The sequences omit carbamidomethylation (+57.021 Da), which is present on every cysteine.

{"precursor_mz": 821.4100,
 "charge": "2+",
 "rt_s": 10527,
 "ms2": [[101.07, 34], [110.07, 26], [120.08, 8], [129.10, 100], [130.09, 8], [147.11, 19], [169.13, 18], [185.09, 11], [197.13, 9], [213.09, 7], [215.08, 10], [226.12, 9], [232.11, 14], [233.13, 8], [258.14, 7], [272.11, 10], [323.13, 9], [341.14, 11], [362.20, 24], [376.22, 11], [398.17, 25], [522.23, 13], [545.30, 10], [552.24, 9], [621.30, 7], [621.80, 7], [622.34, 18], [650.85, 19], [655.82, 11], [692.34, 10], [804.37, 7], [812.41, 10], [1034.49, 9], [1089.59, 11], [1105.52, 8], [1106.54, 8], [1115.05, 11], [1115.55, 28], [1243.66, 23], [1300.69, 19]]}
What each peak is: immonium Q 101.07, immonium F 120.08, y1-H2O 129.10, y1-NH3 130.09, y1 147.11, a2 185.09, b2 213.09, internal VSA 258.14, b3-H2O 323.13, b3 341.14, y4 376.22, b4 398.17, y11(2+) 545.30, b6 552.24, y13(2+) 622.34, y14(2+) 650.85, y11 1089.59, y13 1243.66, y14 1300.69
Candidate sequences:
* DPQGPGPGLEAFVSAAK isolated at M+1 - good, 90%
PTMs: none | Formula: C73H113N19O24 | Calculated monoisotopic mass: 1639.8206 Da | Cleavages seen: 6 of 16 | Source protein: Nucleolar pre-ribosomal-associated protein 1 (URB1, O60287) | Position in protein: 41-57

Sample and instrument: The sample under study is from Homo sapiens. Sample details: strain: K562; material: nuclei; treatment: UV crosslinking; dose: 0.4 J/cm2 UVC; extract: serial poly(A) RNA interactome capture; method: nanoLC-MS/MS Q Exactive Plus, data-dependent; fraction: strong anion exchange pH 11. Proteolytic enzyme: trypsin. The fragments were produced by HCD.